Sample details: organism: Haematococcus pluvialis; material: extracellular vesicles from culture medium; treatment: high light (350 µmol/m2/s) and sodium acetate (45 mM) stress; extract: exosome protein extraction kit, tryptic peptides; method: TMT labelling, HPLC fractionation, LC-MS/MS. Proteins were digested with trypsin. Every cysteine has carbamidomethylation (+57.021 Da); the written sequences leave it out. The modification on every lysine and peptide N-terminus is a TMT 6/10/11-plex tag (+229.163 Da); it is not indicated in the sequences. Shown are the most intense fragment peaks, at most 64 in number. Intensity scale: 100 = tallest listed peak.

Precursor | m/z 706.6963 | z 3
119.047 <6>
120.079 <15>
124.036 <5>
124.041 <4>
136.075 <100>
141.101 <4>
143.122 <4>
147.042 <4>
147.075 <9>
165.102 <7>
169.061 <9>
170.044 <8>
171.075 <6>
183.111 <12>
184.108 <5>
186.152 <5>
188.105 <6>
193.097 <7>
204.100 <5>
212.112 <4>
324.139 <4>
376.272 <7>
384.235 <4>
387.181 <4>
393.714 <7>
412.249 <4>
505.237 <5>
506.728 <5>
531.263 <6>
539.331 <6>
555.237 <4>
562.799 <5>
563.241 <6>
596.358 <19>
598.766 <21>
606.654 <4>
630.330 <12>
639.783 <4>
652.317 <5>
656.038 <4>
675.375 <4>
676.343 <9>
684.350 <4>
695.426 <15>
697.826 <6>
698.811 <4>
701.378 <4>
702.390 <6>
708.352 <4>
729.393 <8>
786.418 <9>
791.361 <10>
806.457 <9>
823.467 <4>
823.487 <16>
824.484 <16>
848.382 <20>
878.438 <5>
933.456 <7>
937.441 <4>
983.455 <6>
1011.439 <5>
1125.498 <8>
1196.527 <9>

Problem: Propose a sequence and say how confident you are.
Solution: {"TDETDGYNAVQVGYK": "secure"}

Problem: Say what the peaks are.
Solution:
- 136.075: imm. Y
- 376.272: y1
- 412.249: y5 2+
- 539.331: y2
- 596.358: y3
- 676.343: b4
- 695.426: y4
- 791.361: b5
- 806.457: y5-NH3
- 823.487: y5
- 824.484: y5 isotope
- 848.382: b6
- 983.455: a7
- 1011.439: b7
- 1125.498: b8
- 1196.527: b9

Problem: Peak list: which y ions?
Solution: y1, y2, y3, y4 and y5.